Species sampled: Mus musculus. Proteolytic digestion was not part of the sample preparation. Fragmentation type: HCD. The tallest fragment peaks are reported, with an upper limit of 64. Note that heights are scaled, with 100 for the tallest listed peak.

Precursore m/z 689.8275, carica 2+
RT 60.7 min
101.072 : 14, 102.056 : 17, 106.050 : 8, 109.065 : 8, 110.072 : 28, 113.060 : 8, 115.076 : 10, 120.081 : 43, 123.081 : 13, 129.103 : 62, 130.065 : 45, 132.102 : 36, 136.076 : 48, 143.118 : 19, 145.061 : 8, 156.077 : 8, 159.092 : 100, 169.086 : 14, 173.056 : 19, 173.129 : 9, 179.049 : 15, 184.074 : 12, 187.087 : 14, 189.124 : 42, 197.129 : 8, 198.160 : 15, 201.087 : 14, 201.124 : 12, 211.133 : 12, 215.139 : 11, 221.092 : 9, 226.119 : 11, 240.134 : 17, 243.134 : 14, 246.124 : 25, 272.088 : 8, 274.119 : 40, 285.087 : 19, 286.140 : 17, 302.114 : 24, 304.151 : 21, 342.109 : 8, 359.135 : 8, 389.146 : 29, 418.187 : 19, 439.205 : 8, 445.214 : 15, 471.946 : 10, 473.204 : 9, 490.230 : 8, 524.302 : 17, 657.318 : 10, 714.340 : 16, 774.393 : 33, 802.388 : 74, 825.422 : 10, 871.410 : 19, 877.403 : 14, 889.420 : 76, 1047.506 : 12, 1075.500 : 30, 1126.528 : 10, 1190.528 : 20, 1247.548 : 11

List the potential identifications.
M(+15.99)NRPSSISWDGL (99%)

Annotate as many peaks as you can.
159.09 imm(W) | 889.42 b8 | 802.39 b7 | 189.12 y2 | 132.10 y1 | 774.39 a7 | 1075.50 b9 | 389.15 int SWD | 304.15 y3 | 1190.53 b10 | 418.19 b3 | 871.41 b8-18 | 286.14 y3-18 | 445.21 b8(2+) | 1047.51 a9 | 1247.55 b11 | 825.42 b8-64 | 1126.53 b10-64 | 359.14 int WDG | 490.23 y4

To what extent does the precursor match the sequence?
The theoretical value, m/z 689.8246, yields a relative error of +4.2 ppm.

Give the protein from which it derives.
Phosphatidylethanolamine-binding protein 1 (Pebp1, P70296), residues 47 to 58.

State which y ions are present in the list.
y1, y2, y3 and y4.